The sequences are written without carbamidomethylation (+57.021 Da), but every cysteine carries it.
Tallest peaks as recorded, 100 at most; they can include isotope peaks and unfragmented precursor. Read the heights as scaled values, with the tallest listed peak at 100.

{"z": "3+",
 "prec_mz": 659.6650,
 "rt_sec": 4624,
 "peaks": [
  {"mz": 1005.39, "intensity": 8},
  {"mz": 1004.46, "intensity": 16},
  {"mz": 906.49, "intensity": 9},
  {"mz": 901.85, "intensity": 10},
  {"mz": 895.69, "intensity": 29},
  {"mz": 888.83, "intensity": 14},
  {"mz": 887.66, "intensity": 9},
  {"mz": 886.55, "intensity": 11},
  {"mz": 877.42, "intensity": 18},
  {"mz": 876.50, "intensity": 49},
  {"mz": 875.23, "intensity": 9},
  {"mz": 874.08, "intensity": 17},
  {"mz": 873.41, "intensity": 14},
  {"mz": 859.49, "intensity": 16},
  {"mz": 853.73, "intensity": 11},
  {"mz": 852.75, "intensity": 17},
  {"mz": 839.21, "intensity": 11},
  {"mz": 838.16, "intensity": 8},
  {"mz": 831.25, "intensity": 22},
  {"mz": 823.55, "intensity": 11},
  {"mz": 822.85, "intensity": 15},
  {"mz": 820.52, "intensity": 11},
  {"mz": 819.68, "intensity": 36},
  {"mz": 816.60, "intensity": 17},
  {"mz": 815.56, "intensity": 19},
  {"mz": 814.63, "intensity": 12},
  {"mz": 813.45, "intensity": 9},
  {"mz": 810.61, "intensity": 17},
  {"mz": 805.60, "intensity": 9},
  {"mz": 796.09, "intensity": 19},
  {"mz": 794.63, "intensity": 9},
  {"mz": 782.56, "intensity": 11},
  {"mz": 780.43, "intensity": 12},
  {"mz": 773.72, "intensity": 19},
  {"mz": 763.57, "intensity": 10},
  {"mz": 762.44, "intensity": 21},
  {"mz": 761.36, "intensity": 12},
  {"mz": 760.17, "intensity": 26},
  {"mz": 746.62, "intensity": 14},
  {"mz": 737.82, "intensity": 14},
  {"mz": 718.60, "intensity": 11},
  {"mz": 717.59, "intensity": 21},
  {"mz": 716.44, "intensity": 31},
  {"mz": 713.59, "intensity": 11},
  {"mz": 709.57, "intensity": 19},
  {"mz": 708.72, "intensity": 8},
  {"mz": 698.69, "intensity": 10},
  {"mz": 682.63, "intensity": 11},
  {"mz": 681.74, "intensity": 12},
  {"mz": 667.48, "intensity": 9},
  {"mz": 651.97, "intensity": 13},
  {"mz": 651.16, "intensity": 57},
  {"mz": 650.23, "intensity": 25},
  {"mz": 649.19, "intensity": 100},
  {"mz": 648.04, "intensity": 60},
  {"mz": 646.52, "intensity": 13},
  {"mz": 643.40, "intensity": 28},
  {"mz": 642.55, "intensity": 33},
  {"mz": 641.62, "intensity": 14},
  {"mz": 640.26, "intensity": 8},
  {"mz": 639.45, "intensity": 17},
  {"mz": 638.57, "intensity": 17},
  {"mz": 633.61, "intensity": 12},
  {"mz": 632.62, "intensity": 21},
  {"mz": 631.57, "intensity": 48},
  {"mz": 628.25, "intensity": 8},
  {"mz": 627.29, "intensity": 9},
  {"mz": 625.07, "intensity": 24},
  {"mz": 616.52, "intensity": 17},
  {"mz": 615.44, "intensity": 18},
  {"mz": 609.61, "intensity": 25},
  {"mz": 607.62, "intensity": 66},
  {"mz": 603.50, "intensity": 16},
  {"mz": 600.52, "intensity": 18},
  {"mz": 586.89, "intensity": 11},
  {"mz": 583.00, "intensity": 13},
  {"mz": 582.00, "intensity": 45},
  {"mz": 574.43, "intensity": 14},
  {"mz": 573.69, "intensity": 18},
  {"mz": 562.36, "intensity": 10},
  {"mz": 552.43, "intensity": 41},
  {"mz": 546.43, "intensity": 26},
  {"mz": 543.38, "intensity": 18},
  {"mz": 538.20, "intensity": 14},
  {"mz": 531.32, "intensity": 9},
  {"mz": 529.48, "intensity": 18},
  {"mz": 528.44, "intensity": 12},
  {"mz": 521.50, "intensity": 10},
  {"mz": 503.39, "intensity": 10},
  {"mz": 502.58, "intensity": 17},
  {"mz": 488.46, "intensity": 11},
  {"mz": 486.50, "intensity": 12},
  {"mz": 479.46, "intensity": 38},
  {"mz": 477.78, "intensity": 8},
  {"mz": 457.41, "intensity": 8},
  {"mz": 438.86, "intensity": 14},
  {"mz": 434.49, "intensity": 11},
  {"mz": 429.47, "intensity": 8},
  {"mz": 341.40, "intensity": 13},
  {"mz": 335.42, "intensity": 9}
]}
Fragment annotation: none made
Best hit: no peptide assigned
Measured neutral mass: 1975.973 Da

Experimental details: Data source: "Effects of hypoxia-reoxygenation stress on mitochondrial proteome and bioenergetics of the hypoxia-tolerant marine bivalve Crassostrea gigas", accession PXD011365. Sample origin: Magallana gigas. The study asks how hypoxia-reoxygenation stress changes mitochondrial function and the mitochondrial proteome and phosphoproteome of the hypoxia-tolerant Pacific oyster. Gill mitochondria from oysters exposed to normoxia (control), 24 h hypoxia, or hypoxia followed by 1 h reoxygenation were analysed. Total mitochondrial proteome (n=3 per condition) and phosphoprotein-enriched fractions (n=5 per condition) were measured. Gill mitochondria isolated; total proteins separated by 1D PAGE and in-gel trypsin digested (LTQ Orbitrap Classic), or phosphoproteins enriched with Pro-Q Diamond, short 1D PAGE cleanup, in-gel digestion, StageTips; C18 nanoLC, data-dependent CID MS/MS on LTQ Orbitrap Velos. Sample details: material: gill mitochondria; extract: phosphoprotein-enriched mitochondrial proteins. Protein digestion was performed with trypsin. Note that fragmentation was by CID. Fragment masses are of low resolution, good to about 0.5 m/z.